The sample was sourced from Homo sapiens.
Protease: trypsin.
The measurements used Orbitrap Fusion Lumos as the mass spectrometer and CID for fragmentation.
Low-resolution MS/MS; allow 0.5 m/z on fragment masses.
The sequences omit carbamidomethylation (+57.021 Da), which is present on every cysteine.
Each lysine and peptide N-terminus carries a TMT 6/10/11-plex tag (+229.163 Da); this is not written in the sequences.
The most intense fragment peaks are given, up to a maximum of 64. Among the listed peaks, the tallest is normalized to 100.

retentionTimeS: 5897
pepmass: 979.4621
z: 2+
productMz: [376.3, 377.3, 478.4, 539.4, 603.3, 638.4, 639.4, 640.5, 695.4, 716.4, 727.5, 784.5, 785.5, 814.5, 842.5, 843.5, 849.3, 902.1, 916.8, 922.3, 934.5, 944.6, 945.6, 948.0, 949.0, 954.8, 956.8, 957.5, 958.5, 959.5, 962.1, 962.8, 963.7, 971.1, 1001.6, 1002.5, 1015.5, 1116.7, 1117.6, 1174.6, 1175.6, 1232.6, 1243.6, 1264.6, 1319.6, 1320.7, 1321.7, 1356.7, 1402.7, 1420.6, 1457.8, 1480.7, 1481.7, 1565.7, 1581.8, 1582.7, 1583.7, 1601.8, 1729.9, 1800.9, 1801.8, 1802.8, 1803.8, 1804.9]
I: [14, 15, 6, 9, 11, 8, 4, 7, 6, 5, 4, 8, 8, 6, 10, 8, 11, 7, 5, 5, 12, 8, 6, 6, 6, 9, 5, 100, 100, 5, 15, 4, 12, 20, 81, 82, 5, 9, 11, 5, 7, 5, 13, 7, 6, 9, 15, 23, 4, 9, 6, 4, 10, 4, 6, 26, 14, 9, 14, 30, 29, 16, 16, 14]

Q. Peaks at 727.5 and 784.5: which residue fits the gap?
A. The residue matching the gap of 57.0 is glycine (G), residue mass 57.0.

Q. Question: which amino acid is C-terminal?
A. Lysine, symbol K.

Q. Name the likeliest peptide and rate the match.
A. FTCGFDGCGSTYK
Assignment confidence: 99%

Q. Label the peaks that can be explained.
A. 376.3 is y1, 377.3 is b1, 478.4 is b2, 539.4 is y2, 638.4 is b3, 639.4 is b3 M+1, 640.5 is y3, 695.4 is b4, 727.5 is y4, 784.5 is y5, 814.5 is a5, 842.5 is b5, 944.6 is y6, 945.6 is y6 M+1, 957.5 is b6, 1001.6 is y7, 1116.7 is y8, 1174.6 is b8, 1320.7 is y10, 1480.7 is y11, 1581.8 is y12, 1582.7 is b12, 1583.7 is b12 M+1

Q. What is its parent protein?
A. Zinc finger protein Rlf (RLF, Q13129), residues 954 to 966.

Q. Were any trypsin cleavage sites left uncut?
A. None present.

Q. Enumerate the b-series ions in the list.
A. b1, b2, b3, b4, b5, b6, b8 and b12.